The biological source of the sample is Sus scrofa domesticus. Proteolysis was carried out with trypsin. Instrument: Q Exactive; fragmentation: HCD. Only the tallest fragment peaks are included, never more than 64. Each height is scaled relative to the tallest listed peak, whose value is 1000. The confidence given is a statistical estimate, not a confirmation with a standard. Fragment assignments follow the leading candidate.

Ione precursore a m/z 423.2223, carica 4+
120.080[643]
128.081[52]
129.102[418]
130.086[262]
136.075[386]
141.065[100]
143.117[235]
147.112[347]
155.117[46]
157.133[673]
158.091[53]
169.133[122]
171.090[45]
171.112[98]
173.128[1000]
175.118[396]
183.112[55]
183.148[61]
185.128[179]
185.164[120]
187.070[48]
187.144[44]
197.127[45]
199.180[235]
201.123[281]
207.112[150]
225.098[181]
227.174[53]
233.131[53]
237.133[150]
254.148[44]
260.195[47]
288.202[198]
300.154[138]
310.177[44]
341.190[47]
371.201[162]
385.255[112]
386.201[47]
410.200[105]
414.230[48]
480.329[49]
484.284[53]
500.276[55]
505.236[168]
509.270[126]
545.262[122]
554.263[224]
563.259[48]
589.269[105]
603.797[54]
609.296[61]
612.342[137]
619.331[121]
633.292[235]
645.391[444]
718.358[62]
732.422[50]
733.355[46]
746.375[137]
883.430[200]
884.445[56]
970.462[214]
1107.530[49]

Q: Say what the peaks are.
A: 175.118 y1, 505.236 y4, 633.292 y5, 746.375 y6, 883.430 y7, 970.462 y8, 1107.530 y9, 554.263 y9++, 603.797 y10++, 185.128 b2, 484.284 b5, 158.091 y1-NH3, 545.262 y9-H2O++, 157.133 a2, 300.154 internal LAD

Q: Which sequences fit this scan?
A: ALADLVHSHIQSNER [very high, 99%]

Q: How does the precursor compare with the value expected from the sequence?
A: Referenced to the computed m/z of 423.2221, the error is +0.4 ppm.